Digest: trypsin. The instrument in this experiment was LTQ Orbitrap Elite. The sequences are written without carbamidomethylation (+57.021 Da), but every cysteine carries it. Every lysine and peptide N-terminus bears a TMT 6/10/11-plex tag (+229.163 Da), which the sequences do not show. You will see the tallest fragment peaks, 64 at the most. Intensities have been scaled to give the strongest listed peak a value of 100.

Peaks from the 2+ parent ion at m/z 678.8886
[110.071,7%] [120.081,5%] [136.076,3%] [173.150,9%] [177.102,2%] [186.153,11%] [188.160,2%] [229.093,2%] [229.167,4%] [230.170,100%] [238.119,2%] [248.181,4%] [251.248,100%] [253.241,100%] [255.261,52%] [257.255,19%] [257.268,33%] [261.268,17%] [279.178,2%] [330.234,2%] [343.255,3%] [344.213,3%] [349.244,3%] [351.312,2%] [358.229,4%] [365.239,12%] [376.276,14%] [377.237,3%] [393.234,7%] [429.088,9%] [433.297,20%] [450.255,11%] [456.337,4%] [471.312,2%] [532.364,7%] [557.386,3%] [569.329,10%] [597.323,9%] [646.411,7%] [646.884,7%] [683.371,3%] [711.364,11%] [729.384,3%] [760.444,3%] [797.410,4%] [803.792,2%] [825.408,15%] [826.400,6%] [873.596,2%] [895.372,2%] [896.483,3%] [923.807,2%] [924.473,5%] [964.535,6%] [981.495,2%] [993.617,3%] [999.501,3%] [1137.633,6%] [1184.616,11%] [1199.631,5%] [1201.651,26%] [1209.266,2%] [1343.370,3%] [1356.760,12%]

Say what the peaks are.
230.17 -> intact tag, 433.30 -> y2, 825.41 -> b5, 376.28 -> y1, 365.24 -> a1, 1356.76 -> prec, 711.36 -> b4, 450.26 -> b2, 569.33 -> a3, 597.32 -> b3, 646.41 -> y4, 393.23 -> b1, 532.36 -> y3, 964.54 -> y7, 120.08 -> Imm-F, 924.47 -> b6, 797.41 -> a5, 896.48 -> a6, 136.08 -> Imm-Y, 683.37 -> a4, 760.44 -> y5, 981.50 -> b7

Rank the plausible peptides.
  YGFNNVGK (secure)

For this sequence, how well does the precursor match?
The mass error is +1.7 ppm, as the calculated m/z is 678.8874.

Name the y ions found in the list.
y1, y2, y3, y4, y5 and y7.

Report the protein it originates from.
Apolipoprotein Bb, tandem duplicate 2 (A0A3Q2C8H7), residues 250 to 257.